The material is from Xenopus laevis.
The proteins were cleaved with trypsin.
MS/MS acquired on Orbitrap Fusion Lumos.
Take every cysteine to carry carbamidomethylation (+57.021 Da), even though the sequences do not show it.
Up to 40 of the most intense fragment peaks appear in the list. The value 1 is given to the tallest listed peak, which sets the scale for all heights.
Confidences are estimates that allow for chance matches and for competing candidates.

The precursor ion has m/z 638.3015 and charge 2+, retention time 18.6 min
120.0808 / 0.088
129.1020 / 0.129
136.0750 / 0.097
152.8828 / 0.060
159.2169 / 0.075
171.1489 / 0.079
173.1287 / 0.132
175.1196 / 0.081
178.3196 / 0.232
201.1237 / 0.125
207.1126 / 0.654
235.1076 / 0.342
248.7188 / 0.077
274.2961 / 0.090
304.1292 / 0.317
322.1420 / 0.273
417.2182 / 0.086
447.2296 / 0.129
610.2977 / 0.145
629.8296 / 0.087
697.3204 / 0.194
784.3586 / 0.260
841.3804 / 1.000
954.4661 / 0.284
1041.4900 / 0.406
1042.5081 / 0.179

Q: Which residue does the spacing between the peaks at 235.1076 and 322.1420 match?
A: A residue mass of 87.0320, that of serine (S), matches the observed gap of 87.0344.

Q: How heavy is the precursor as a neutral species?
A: 1274.588 Da, i.e. (m/z − 1.00728) × 2.

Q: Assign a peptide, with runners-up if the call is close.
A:
1. SFSLGSSYGGASR (very strong, 99%)

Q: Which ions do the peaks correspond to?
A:
| m/z | ion |
|---|---|
| 175.1196 | y1 |
| 447.2296 | y5 |
| 610.2977 | y6 |
| 697.3204 | y7 |
| 784.3586 | y8 |
| 841.3804 | y9 |
| 954.4661 | y10 |
| 1041.4900 | y11 |
| 235.1076 | b2 |
| 322.1420 | b3 |
| 304.1292 | b3-H2O |
| 417.2182 | b4-H2O |
| 207.1126 | a2 |
| 173.1287 | int SL-CO |
| 201.1237 | int SL |
| 120.0808 | immonium F |
| 136.0750 | immonium Y |

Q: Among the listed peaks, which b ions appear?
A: b2 and b3.

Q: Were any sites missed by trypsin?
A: There are none.